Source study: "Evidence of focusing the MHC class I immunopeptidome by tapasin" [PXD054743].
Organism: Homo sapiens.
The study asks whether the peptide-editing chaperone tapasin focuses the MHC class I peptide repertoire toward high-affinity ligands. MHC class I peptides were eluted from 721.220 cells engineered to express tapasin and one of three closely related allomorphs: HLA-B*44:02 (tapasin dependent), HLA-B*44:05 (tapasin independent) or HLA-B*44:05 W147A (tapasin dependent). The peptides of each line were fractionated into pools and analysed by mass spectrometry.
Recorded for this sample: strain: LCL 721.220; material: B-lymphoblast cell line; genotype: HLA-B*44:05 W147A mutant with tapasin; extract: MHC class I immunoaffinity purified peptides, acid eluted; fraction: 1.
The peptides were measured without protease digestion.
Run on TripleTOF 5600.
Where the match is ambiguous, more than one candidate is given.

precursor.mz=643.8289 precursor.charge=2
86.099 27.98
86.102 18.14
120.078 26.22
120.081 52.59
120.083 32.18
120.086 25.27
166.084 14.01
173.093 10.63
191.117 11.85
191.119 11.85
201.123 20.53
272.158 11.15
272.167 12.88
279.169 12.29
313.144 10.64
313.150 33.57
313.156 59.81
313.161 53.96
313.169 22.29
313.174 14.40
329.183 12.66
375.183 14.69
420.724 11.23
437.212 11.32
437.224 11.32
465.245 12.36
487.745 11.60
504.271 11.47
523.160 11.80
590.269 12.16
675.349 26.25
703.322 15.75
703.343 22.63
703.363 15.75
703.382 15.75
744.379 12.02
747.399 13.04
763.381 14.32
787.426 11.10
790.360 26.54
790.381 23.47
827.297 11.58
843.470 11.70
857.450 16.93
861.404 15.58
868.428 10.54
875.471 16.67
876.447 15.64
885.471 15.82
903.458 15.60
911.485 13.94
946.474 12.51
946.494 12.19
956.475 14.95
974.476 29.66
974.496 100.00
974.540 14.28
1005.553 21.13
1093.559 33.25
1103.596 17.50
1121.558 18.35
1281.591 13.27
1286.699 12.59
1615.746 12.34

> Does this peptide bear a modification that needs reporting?
Yes, this peptide carries oxidation on M4.

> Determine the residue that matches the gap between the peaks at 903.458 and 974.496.
The gap amounts to 71.038; the matching residue is alanine (A) at residue mass 71.037.

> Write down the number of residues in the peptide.
Peptide length = 11 residues.

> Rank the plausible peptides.
1. AEKM[+15.9949]NISLAFF, probability 0.99

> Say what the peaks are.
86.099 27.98 [immonium L/I]
86.102 18.14 [?]
120.078 26.22 [?]
120.081 52.59 [immonium F]
120.083 32.18 [?]
120.086 25.27 [?]
166.084 14.01 [y1]
173.093 10.63 [a2]
191.117 11.85 [?]
191.119 11.85 [?]
201.123 20.53 [?]
272.158 11.15 [int SLA]
272.167 12.88 [?]
279.169 12.29 [?]
313.144 10.64 [?]
313.150 33.57 [?]
313.156 59.81 [y2]
313.161 53.96 [?]
313.169 22.29 [?]
313.174 14.40 [?]
329.183 12.66 [b3]
375.183 14.69 [?]
420.724 11.23 [?]
437.212 11.32 [?]
437.224 11.32 [?]
465.245 12.36 [?]
487.745 11.60 [b9^2]
504.271 11.47 [?]
523.160 11.80 [?]
590.269 12.16 [b5]
675.349 26.25 [a6]
703.322 15.75 [?]
703.343 22.63 [b6]
703.363 15.75 [?]
703.382 15.75 [?]
744.379 12.02 [?]
747.399 13.04 [?]
763.381 14.32 [?]
787.426 11.10 [?]
790.360 26.54 [?]
790.381 23.47 [b7]
827.297 11.58 [?]
843.470 11.70 [?]
857.450 16.93 [?]
861.404 15.58 [?]
868.428 10.54 [?]
875.471 16.67 [?]
876.447 15.64 [?]
885.471 15.82 [?]
903.458 15.60 [b8]
911.485 13.94 [?]
946.474 12.51 [?]
946.494 12.19 [?]
956.475 14.95 [b9-18]
974.476 29.66 [?]
974.496 100.00 [b9]
974.540 14.28 [?]
1005.553 21.13 [?]
1093.559 33.25 [?]
1103.596 17.50 [?]
1121.558 18.35 [b10]
1281.591 13.27 [?]
1286.699 12.59 [?]
1615.746 12.34 [?]

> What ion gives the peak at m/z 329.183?
That peak, m/z 329.183, is b3: the first 3 residues (AEK), charge 1+.

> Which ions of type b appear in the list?
b3, b5, b6, b7, b8, b9 and b10.

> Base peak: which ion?
The peak at m/z 974.496 is assigned to b9, which represents the first 9 residues (AEKMNISLA), charge 1+.